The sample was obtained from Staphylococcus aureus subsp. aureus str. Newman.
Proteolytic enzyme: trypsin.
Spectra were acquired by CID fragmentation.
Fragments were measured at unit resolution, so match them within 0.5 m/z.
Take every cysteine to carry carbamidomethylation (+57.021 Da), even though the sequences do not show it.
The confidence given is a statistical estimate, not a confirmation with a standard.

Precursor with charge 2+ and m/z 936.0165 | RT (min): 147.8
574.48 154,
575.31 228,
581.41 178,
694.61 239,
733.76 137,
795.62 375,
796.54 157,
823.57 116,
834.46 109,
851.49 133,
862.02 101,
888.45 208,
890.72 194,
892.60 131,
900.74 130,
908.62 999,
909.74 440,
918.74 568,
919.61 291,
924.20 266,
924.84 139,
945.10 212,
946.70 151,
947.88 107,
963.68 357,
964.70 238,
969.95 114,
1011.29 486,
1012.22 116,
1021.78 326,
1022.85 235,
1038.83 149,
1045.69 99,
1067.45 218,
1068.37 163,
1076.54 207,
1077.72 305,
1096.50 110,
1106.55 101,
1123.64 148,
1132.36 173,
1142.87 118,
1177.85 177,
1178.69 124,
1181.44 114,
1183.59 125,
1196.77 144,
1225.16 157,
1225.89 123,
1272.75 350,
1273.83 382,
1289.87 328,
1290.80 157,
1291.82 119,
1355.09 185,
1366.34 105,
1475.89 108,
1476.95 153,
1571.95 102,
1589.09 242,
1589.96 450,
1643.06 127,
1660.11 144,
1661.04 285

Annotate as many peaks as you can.
y6 581.41, y7 694.61, y8 795.62, y8 isotope 796.54, y9-H2O 890.72, y9 908.62, y9 isotope 909.74, b8 963.68, b8 isotope 964.70, y10 1021.78, y10 isotope 1022.85, b9 1076.54, b10 1177.85, b10 isotope 1178.69, b11-H2O 1272.75, b13 1475.89, b14-NH3 1571.95, b14 or y15-H2O 1589.09, b15-NH3 1643.06, b15 1660.11

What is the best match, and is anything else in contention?
TYELDDLILTLNALAGK[+8.0142]
Match probability: 99%